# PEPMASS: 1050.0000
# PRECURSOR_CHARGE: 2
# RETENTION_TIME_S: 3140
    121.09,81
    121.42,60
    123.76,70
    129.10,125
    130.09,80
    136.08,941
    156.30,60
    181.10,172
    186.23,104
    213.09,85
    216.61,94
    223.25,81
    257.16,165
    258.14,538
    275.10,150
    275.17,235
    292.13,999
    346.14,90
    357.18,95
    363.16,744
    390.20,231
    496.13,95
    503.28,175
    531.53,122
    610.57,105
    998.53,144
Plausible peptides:
  YQAYMSNLESHSAILDQK as its M+1 isotope [probable, 90%]
Mods: none
Formula: C91H140N24O31S
Share of listed intensity explained: 81%
Bonds covered: 6 of 17
From protein: Kinetochore protein NDC80 homolog (NDC80, O14777)
Residues: 310-327
Residues whose order the peaks leave open: Y1-Q2, Y4-E9, S10-I14, Q17-K18
Explained peaks: 292.13 is b2; 136.08 is immonium Y; 363.16 is b3; 258.14 is y2-NH3; 275.17 is y2; 390.20 is y3; 503.28 is y4; 257.16 is y2-H2O; 275.10 is b2-NH3; 998.53 is y9; 129.10 is y1-H2O; 357.18 is internal NLE; 346.14 is b3-NH3; 130.09 is y1-NH3

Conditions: This sample is of Homo sapiens origin. The peptides come from proteins digested with trypsin. The technique used to fragment the peptides was HCD.